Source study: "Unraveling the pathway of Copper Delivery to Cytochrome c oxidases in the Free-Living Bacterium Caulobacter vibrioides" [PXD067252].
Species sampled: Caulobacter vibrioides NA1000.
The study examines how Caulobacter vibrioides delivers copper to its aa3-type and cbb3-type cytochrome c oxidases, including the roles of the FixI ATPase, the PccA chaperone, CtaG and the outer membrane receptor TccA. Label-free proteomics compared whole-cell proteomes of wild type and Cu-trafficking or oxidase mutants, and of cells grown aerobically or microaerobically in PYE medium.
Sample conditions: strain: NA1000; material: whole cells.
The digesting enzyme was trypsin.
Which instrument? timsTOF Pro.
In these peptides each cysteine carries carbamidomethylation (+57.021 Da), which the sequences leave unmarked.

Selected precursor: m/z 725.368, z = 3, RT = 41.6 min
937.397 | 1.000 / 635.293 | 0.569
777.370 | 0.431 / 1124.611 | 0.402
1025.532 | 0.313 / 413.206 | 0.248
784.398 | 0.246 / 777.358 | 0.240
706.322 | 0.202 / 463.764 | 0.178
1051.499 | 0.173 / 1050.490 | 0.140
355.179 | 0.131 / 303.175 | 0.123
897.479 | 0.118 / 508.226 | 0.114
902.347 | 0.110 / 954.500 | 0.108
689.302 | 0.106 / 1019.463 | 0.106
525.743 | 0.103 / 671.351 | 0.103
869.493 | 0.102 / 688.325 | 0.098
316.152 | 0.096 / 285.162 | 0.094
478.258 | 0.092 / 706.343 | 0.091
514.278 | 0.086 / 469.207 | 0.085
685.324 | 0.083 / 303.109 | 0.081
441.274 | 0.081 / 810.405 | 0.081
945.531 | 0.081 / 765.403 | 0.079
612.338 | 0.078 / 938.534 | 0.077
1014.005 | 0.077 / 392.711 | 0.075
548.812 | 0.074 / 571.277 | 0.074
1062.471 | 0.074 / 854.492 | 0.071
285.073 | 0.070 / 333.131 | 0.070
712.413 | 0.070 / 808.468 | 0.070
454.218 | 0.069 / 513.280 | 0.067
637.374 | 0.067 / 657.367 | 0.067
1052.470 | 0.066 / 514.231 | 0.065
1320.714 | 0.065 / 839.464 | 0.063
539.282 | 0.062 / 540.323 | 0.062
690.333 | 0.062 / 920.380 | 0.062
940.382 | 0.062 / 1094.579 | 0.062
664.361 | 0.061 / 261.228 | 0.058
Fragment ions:
937.40,y8
635.29,y5
777.37,y7
1124.61,b11
1025.53,b10
413.21,int(PVSE)
784.40,b7
706.32,y6
1051.50,y9 13C
1050.49,y9
355.18,b3-NH3
303.18,y2
897.48,b8
954.50,b9
689.30,y6-NH3
525.74,y9^2
869.49,a8
688.33,y6-H2O
316.15,int(VSE)
469.21,y8^2
392.71,b7^2
513.28,b10^2
920.38,y8-NH3
Sequence: WGKPVSEIGAVICAASNMQR, probability 99%
Chemical formula: C93H152N28O28S2
Source protein: 3-oxoacyl-(Acyl-carrier-protein) synthase III (CCNA_01509, A0A0H3C9K7)